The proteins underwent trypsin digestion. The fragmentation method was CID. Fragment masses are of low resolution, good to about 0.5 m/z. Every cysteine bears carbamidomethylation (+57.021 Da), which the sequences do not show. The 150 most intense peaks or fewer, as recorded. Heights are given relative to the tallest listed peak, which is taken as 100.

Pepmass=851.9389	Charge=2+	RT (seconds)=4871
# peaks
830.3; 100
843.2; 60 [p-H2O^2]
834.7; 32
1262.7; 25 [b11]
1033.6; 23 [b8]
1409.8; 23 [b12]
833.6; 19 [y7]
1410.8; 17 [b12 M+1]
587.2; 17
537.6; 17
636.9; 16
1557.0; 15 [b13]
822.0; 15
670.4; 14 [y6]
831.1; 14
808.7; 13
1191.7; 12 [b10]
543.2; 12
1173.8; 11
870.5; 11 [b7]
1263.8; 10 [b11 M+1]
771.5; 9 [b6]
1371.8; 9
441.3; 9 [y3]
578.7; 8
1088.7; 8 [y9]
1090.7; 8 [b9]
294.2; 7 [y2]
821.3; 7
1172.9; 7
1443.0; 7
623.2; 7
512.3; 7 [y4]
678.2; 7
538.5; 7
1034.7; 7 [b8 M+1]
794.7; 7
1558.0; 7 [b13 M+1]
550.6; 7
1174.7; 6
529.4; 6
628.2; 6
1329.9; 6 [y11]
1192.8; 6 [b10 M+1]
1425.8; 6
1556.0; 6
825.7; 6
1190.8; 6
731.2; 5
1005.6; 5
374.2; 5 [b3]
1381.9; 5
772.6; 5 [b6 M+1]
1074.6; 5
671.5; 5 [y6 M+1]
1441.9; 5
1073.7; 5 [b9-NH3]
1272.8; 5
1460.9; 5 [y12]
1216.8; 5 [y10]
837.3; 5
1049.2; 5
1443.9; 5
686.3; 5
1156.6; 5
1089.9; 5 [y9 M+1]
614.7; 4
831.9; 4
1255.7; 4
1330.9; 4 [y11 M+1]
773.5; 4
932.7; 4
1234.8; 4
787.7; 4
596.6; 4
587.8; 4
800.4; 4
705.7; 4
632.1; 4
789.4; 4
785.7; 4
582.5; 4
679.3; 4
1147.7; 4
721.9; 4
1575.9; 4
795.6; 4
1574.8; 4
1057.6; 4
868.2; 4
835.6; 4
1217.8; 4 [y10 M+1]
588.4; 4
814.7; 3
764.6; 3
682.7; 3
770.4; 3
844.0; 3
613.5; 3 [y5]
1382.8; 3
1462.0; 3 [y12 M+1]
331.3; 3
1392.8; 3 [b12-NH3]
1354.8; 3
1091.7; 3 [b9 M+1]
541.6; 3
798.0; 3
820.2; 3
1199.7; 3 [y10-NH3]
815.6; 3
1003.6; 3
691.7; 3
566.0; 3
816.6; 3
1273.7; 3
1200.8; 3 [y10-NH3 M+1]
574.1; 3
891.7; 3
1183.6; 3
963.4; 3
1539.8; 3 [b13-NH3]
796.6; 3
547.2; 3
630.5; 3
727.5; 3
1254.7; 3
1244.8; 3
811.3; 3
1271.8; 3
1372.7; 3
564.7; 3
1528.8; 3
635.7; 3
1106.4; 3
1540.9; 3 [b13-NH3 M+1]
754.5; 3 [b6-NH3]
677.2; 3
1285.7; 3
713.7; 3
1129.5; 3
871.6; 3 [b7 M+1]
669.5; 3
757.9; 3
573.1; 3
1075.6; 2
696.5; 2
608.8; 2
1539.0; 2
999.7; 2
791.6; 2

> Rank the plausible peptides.
NQMLQRVYGTAFFK [0.99]

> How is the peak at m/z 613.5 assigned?
Assignment for m/z 613.5: y5, i.e. the last 5 residues (TAFFK), charge 1+.

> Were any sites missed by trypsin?
Yes; the enzyme missed 1, after R6.

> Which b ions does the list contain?
b3, b6, b7, b8, b9, b10, b11, b12 and b13.

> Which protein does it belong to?
Threonine--tRNA ligase 1 (thrS, P18255), residues 214 to 227.